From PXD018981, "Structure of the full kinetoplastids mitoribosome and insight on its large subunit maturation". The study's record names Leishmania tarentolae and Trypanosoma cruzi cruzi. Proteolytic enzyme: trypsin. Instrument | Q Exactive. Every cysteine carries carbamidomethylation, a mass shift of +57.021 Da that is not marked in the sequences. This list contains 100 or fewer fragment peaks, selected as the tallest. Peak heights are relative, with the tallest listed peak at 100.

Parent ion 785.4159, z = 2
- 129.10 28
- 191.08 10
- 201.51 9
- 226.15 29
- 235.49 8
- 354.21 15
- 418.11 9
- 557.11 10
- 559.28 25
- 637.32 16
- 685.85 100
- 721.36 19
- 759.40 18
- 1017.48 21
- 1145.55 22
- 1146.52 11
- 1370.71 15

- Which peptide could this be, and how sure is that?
  * KAPKQEESLPETGR: 99%

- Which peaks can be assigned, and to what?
  y12++ 685.85, internal PK 226.15, y5+ 559.28, y10+ 1145.55, y9+ 1017.48, y13++ 721.36, y7+ 759.40, y11++ 637.32, internal PKQ 354.21, y12+ 1370.71

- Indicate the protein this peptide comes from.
  RNA helicase (ECC02_002553, A0A7J6YC76, Trypanosoma cruzi), residues 2142 to 2155.

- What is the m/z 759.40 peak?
  m/z 759.40 corresponds to y7+, i.e. the last 7 residues (SLPETGR), charge 1+.